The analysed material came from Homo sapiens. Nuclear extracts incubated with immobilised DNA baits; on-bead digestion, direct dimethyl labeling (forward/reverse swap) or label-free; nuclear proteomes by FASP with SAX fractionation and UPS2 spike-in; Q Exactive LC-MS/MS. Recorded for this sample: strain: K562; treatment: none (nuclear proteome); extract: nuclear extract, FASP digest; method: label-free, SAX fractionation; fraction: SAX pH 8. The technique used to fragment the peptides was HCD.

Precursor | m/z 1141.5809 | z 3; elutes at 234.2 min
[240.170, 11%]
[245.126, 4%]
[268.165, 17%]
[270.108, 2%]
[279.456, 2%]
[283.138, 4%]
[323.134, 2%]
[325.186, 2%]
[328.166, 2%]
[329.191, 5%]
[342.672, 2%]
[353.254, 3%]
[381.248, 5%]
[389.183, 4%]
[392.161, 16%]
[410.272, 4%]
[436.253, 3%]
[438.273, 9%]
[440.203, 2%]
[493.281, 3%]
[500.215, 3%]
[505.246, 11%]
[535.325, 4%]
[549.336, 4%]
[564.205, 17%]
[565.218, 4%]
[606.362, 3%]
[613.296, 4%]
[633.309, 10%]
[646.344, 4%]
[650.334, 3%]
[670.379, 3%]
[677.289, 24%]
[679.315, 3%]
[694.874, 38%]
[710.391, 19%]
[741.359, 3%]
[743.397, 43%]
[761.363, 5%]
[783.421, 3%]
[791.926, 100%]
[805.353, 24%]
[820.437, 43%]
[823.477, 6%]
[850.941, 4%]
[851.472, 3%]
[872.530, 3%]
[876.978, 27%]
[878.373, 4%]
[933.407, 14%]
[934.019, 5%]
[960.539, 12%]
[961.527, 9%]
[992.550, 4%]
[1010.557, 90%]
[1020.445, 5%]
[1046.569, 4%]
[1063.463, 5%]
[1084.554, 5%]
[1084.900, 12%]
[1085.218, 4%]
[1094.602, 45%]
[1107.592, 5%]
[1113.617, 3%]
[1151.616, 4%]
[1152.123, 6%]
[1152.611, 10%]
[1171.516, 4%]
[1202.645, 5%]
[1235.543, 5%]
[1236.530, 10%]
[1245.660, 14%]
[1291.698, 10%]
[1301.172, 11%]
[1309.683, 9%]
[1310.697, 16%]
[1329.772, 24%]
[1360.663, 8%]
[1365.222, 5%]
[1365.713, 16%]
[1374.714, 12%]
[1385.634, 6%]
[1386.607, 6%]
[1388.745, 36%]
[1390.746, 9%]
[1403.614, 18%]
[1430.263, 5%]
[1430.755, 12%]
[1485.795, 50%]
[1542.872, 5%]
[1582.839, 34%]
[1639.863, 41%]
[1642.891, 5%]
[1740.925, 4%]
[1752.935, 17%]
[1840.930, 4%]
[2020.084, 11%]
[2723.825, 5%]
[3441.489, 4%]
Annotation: 791.926 = y16^2, 1010.557 = y21^2, 1485.795 = y15, 1094.602 = y23^2, 743.397 = y15^2, 820.437 = y17^2, 1639.863 = y17, 694.874 = y14^2, 1388.745 = y14, 1582.839 = y16, 876.978 = y18^2, 677.289 = b6, 805.353 = b7, 710.391 = y8, 1403.614 = b13, 1752.935 = y18, 564.205 = b5, 268.165 = internal PGI, 392.161 = internal PFM(+15.99), 1365.713 = y28-17^2 13C, 933.407 = b8, 1245.660 = y26^2, 1430.755 = y29^2 13C, 960.539 = y10, 505.246 = internal PFM(+15.99)L, 1301.172 = y27-17^2, 2020.084 = y21, 1291.698 = y13, 1309.683 = y27^2, 438.273 = internal PGILG, 1152.123 = y24^2 13C, 1386.607 = b13-17, 823.477 = y9, 329.191 = y3, 1107.592 = y11, 1235.543 = b11, 1365.222 = y28-17^2, 1020.445 = b9, 381.248 = internal PGIL, 761.363 = internal PFM(+15.99)LQQ, 1430.263 = y29^2, 613.296 = b6-64, 245.126 = internal PF, 549.336 = internal PAPGIL, 535.325 = internal PGILGP, 283.138 = internal NPA, 646.344 = y13^2, 389.183 = internal M(+15.99)LQ, 1151.616 = y24^2, 783.421 = y16-17^2, 500.215 = b5-64, 741.359 = b7-64, 436.253 = internal PAPGI, 270.108 = b3, 325.186 = internal LGGP
Possible sequences:
  GDPFM(+15.99)LQQSTNPAPGILGPPPPSFHLGGPAVGPR (near certain, 99%)
Modified residues: oxidation on M5 | Monoisotopic mass: 3421.7241 Da | Error: -1.0 ppm | Explained intensity: 78% | Bond coverage: 20 of 33 | Measured neutral mass: 3421.721 Da | Stretches of unproven order: G1-P3, F4-M5, P12-A13, P14-I16, P22-S23, G27-V31, G32-R34